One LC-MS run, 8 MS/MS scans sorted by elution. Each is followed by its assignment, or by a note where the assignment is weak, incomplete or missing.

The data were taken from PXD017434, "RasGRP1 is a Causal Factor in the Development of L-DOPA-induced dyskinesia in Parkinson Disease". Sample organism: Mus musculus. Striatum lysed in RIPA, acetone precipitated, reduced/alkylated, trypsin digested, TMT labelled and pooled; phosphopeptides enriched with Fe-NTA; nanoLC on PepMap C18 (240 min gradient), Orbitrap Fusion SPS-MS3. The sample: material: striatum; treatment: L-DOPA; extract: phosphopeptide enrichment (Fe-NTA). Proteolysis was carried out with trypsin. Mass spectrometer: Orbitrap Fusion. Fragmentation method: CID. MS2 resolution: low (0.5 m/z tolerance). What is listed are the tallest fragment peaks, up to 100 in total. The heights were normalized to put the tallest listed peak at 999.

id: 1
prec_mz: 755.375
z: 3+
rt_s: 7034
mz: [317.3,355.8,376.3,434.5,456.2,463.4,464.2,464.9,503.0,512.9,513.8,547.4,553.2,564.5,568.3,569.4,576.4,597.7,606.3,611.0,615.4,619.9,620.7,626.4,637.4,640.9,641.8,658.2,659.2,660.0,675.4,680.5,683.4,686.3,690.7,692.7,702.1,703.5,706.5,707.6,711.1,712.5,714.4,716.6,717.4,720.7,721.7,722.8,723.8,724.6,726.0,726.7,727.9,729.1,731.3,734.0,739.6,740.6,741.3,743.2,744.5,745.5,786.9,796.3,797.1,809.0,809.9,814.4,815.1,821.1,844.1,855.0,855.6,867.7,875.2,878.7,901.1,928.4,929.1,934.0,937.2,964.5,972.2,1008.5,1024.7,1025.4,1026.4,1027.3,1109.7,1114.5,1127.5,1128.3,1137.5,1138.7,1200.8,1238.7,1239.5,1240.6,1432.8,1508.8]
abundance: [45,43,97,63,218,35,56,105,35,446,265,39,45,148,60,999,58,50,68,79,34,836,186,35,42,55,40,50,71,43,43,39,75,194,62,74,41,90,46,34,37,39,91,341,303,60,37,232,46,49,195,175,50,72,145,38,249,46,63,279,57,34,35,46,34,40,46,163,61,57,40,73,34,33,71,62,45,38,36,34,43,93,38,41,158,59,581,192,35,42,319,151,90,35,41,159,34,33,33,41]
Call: [+229.1629]-SPSGGAAGPLLTPSQS[+79.9663]LDGSR
Certainty: 85%
Could also be: [+229.1629]-SPSGGAAGPLLTPS[+79.9663]QSLDGSR - 10%
The doubt is over which residue is modified.
Theoretical neutral mass: 2263.1048 Da; Backbone bonds with an ion: 9 of 20; Organism: Mus musculus
Fragment matches for the first candidate:
- 547.4: y5
- 714.4: y6
- 1026.4: y9
- 1127.5: y10
- 564.5: y10++
- 726.0: y13++
- 317.3: b1
- 615.4: b5
- 686.3: b6
- 814.4: b8
- 1024.7: b10
- 512.9: b10++
- 1137.5: b11
- 569.4: b11++
- 1238.7: b12
- 619.9: b12++
- 928.4: y9-H3PO4
- 464.9: y9-H3PO4++
- 964.5: b18-H2O++
- 456.2: b9++ or y8-H2O++
- 722.8: parent-H3PO4+++
- 1027.3: y9 isotope
- 1128.3: y10 isotope
- 1138.7: b11 isotope
- 1239.5: b12 isotope

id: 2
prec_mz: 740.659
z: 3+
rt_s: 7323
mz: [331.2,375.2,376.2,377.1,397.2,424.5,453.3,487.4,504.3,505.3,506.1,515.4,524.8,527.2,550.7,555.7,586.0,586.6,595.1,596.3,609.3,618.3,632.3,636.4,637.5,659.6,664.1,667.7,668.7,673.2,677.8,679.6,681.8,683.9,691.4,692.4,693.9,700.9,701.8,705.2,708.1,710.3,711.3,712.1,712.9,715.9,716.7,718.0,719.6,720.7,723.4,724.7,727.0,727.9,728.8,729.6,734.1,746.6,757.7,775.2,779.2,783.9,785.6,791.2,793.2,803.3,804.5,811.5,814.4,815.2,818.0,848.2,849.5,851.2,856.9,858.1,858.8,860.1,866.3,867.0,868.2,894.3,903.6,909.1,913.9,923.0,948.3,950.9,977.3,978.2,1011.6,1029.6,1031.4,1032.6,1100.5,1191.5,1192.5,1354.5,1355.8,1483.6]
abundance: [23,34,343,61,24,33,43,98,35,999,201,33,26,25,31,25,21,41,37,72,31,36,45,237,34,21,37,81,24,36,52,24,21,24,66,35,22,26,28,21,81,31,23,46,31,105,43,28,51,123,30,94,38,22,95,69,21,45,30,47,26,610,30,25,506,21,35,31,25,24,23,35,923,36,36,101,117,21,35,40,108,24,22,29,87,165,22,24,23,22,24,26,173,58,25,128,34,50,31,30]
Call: [+229.1629]-S[+79.9663]PDTSAYC[+57.0215]YETMEK[+229.1629]
Certainty: 90%
Could also be: none close
Theoretical neutral mass: 2218.9569 Da; Backbone bonds with an ion: 11 of 13; Organism: Mus musculus
Fragment matches:
- 376.2: y1
- 505.3: y2
- 636.4: y3
- 1029.6: y6
- 397.2: b1
- 609.3: b3
- 710.3: b4
- 868.2: b6
- 1031.4: b7
- 1191.5: b8
- 1354.5: b9
- 1483.6: b10
- 793.2: b11++
- 858.8: b12++
- 923.0: b13++
- 487.4: y2-H2O
- 618.3: y3-H2O
- 667.7: y8-H2O++
- 783.9: b11-H2O++
- 849.5: b12-H2O++
- 913.9: b13-H2O++
- 708.1: parent-H3PO4+++
- 377.1: y1 isotope
- 506.1: y2 isotope
- 637.5: y3 isotope
- 1032.6: b7 isotope
- 1192.5: b8 isotope

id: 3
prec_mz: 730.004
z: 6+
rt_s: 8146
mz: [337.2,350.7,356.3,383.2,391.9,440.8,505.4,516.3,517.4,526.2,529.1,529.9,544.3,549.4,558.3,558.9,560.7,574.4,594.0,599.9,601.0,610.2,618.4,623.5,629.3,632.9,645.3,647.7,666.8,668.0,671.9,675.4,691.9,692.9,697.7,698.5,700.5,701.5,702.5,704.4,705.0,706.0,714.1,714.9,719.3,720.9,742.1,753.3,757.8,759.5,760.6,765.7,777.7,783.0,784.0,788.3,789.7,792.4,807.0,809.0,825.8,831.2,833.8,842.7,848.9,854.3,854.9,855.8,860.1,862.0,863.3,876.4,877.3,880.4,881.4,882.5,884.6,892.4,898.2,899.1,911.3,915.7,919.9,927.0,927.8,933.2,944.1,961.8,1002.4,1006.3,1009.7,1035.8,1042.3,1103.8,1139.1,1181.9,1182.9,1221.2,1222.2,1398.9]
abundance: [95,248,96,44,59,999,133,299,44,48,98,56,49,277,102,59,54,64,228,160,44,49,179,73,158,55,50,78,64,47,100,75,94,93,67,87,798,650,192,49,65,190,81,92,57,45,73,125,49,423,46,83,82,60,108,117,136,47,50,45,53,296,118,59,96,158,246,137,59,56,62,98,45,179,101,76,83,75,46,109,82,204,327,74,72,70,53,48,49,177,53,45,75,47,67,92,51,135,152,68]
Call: [+229.1629]-ASQPSPPAQEAGYSTLAQSYTPDHPSELPEEPSS[+79.9663]PQER
Certainty: 80%
Could also be: [+229.1629]-ASQPSPPAQEAGYSTLAQSYTPDHPSELPEEPS[+79.9663]SPQER - 10%
The doubt is over which residue is modified.
Organism: Mus musculus
Fragment matches for the first candidate:
- 529.1: y4
- 880.4: y7
- 440.8: y7++
- 505.4: y8++
- 618.4: y10++
- 1181.9: y20++
- 788.3: y20+++
- 516.3: b3
- 700.5: b5
- 863.3: y7-NH3
- 911.3: y8-H3PO4
- 919.9: y24-H2O+++
- 876.4: b7-H2O
- 714.1: parent-H3PO4^6
- 517.4: b3 isotope
- 877.3: b7-H2O isotope
- 881.4: y7 isotope

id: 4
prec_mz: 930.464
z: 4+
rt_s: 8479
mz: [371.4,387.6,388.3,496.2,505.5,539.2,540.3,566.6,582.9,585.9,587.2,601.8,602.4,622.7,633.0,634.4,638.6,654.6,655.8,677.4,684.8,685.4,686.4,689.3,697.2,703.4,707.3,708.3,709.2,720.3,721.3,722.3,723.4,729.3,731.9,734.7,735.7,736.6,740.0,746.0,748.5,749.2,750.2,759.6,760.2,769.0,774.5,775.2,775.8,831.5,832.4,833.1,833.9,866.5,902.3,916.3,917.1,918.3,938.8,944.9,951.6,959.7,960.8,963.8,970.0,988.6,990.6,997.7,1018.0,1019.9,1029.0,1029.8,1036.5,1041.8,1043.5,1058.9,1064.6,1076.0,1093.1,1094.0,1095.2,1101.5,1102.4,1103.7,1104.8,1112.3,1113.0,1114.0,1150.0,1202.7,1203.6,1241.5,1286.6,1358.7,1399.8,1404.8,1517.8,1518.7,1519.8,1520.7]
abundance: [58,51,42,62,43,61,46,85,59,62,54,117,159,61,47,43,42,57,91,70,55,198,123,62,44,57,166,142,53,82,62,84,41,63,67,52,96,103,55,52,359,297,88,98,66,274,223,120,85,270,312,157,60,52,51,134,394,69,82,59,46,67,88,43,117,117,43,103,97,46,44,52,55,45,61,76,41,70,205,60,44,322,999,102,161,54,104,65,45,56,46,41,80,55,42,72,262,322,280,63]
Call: [+229.1629]-EQVVT[+79.9663]PPAASDIPADSPAPAPPGPTGSAGPPGPPGPR
Certainty: 85%
Could also be: none close
Theoretical neutral mass: 3717.8243 Da; Backbone bonds with an ion: 13 of 36; Organism: Mus musculus
Fragment matches:
- 677.4: y7
- 774.5: y8
- 831.5: y9
- 748.5: y17++
- 832.4: y19++
- 916.3: y21++
- 1018.0: y23++
- 1101.5: y25++
- 685.4: b4
- 866.5: b5
- 1202.7: b9
- 1404.8: b11
- 1113.0: b20++
- 1286.6: b24++
- 775.2: y18-H2O++
- 1518.7: y34-H3PO4++
- 1043.5: b7-NH3
- 1104.8: b9-H3PO4
- 1103.7: b20-H2O++ or a8
- 1517.8: b12 or y33++
- 1203.6: b9 isotope

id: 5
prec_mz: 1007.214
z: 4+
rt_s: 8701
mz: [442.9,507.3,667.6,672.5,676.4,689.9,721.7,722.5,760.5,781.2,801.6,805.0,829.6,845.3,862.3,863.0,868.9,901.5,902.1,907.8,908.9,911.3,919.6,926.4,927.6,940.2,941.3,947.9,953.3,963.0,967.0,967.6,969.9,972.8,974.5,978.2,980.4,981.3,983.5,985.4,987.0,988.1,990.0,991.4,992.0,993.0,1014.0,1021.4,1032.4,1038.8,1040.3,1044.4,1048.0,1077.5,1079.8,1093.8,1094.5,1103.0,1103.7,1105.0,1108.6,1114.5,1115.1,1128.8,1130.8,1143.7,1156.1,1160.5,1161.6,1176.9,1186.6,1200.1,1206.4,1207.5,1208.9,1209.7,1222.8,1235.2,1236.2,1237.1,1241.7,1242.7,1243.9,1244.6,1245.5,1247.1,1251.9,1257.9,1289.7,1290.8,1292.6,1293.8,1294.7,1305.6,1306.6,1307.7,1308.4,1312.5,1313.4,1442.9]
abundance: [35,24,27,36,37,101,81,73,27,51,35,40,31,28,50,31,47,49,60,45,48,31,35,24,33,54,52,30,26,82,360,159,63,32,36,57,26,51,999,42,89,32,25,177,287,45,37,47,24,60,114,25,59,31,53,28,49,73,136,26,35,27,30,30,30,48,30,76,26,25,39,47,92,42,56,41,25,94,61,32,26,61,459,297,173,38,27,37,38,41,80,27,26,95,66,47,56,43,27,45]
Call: [+229.1629]-AELEEM[+15.9949]EEVHPS[+79.9663]DEEEEETK[+229.1629]AESFYQK[+229.1629]
Certainty: 98%
Could also be: none close
Theoretical neutral mass: 4024.8269 Da; Backbone bonds with an ion: 8 of 26; Organism: Mus musculus
Fragment matches:
- 901.5: y5
- 1244.6: y16++
- 672.5: b4
- 1077.5: b7
- 1206.4: b8
- 1305.6: b9
- 721.7: b10++
- 1040.3: b15++
- 1235.2: y16-H2O++
- 991.4: b15-H3PO4++
- 967.0: b14-H2O++ or b21-H3PO4+++
- 1207.5: b8 isotope
- 1306.6: b9 isotope

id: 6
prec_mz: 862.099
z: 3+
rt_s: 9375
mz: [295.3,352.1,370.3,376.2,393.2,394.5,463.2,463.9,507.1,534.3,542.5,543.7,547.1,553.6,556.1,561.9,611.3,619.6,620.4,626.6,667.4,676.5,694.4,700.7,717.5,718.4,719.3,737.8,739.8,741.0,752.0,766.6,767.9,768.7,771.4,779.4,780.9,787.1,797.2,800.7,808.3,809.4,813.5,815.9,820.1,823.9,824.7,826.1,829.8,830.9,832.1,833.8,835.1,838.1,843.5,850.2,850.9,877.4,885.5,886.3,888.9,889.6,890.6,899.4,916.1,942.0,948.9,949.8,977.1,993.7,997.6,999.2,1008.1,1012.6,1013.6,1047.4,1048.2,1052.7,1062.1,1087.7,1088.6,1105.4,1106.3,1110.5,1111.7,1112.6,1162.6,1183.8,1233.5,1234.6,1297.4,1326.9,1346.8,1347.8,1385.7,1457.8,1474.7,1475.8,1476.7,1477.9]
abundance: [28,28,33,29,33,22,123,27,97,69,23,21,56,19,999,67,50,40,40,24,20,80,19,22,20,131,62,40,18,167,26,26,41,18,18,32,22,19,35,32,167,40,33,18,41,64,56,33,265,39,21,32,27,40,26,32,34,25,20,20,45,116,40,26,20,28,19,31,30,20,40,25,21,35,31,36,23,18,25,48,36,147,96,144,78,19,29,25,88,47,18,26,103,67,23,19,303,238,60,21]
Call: [+229.1629]-SNS[+79.9663]PLPSIQLQPQS[+79.9663]PSASK[+229.1629]
Certainty: 85%
Could also be: [+229.1629]-S[+79.9663]NSPLPSIQLQPQS[+79.9663]PSASK[+229.1629] - 10%
The doubt is over which residue is modified.
Theoretical neutral mass: 2583.2752 Da; Backbone bonds with an ion: 8 of 18; Organism: Mus musculus
Fragment matches for the first candidate:
- 376.2: y1
- 463.2: y2
- 534.3: y3
- 718.4: y5
- 1110.5: y8
- 556.1: y8++
- 676.5: y10++
- 808.3: b5
- 1233.5: b9
- 1346.8: b10
- 1474.7: b11
- 977.1: b16-H3PO4++
- 507.1: y7++ or y8-H3PO4++
- 1105.4: b8 or b18++
- 829.8: parent-H3PO4+++
- 719.3: y5 isotope
- 809.4: b5 isotope
- 1111.7: y8 isotope
- 1234.6: b9 isotope
- 1347.8: b10 isotope
- 1475.8: b11 isotope

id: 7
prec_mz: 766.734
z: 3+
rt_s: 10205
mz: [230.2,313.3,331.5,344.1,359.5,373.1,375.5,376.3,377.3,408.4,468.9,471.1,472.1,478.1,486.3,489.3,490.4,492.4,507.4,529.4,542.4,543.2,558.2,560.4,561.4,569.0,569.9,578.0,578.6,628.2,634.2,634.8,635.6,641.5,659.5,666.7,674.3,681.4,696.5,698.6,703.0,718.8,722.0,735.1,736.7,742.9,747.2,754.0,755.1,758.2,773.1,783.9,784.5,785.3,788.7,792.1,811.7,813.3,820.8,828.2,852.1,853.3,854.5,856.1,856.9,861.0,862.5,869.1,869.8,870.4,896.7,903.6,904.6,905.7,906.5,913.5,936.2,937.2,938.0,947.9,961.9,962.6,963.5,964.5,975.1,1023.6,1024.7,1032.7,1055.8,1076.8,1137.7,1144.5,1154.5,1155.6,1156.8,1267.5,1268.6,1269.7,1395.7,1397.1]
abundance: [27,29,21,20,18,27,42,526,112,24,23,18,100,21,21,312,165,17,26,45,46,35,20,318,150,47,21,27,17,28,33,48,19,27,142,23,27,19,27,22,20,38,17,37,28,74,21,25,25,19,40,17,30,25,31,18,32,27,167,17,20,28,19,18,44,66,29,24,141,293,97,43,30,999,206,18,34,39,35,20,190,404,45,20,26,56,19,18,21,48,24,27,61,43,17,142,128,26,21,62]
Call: [+229.1629]-ETS[+79.9663]PETSLIQDEVALK[+229.1629]
Certainty: 80%
Could also be: [+229.1629]-ET[+79.9663]SPETSLIQDEVALK[+229.1629] - 15%
The doubt is over which residue is modified.
Organism: Mus musculus
Fragment matches for the first candidate:
- 376.3: y1
- 489.3: y2
- 560.4: y3
- 659.5: y4
- 903.6: y6
- 853.3: b5
- 1154.5: b8
- 1267.5: b9
- 1395.7: b10
- 869.8: b13++
- 905.7: b14++
- 542.4: y3-H2O
- 896.7: b14-H2O++
- 820.8: b12++ or b13-H3PO4++
- 377.3: y1 isotope
- 561.4: y3 isotope
- 854.5: b5 isotope
- 904.6: y6 isotope
- 1155.6: b8 isotope
- 1268.6: b9 isotope

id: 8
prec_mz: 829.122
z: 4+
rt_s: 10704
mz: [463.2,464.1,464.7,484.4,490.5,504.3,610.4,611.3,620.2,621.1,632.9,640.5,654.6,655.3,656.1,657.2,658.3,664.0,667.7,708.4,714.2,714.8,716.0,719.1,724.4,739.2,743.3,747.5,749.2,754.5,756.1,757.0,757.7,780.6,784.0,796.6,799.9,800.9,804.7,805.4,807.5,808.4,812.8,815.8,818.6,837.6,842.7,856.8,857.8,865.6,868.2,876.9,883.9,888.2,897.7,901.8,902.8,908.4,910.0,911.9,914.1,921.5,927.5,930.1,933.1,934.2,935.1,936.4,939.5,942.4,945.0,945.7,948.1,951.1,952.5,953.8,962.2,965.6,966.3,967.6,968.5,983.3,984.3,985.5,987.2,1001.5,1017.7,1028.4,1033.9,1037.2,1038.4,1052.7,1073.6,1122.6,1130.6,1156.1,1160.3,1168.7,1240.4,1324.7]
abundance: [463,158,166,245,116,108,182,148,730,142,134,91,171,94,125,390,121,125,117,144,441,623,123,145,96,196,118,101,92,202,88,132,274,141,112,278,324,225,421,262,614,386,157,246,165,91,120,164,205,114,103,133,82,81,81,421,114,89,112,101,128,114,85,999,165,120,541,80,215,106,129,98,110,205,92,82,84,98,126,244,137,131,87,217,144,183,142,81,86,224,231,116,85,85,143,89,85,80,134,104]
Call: [+229.1629]-TS[+79.9663]QQNVSNASEGSTWNPFDDDNFSK[+229.1629]
Certainty: 70%
Could also be: [+229.1629]-T[+79.9663]SQQNVSNASEGSTWNPFDDDNFSK[+229.1629] - 25%
The doubt is over which residue is modified.
Organism: Mus musculus
Fragment matches for the first candidate:
- 463.2: y2
- 610.4: y3
- 724.4: y4
- 657.2: y9++
- 807.5: y11++
- 901.8: y13++
- 930.1: y14++
- 1073.6: y17++
- 1130.6: y18++
- 868.2: b5
- 757.0: b12++
- 935.1: b15-H2O++
- 804.7: parent-H3PO4++++
- 464.1: y2 isotope